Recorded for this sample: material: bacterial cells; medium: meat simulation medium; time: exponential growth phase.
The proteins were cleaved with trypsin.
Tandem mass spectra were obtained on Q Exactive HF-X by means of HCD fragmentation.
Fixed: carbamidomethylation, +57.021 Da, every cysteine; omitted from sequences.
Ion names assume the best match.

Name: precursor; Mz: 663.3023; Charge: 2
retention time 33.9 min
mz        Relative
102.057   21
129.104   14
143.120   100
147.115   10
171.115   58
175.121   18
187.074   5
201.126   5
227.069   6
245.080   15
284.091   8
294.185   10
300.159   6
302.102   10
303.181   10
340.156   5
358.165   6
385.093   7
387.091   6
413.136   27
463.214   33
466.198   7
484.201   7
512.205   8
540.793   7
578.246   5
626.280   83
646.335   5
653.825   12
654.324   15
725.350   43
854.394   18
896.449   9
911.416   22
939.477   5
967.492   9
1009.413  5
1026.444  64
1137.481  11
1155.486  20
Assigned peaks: [(102.06, "imm E"), (143.12, "a2"), (171.12, "b2"), (175.12, "y1"), (187.07, "internal GE"), (227.07, "internal EN(deam)-H2O"), (245.08, "internal EN(deam)"), (284.09, "internal EN(deam)G-H2O"), (300.16, "b3"), (302.10, "internal EN(deam)G"), (303.18, "y2"), (340.16, "internal LEN(deam)-H2O"), (358.17, "internal LEN(deam)"), (463.21, "y3"), (578.25, "y9++"), (626.28, "y4"), (725.35, "y5"), (854.39, "y6"), (911.42, "y7"), (1009.41, "y8-NH3"), (1026.44, "y8"), (1137.48, "y9-H2O"), (1155.49, "y9")]
Top candidate: GLEN(deam)GEVYCQR
How sure: 99%
Other candidates: none in contention
Monoisotopic mass: 1324.5718 Da; Explained intensity: 78%; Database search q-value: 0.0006; Protein match: Ribosome biogenesis GTPase YqeH (yqeH, A0AAW9JXT8); Organism: Carnobacterium maltaromaticum; Measured neutral mass: 1324.590 Da; Order taken from the database: G1-L2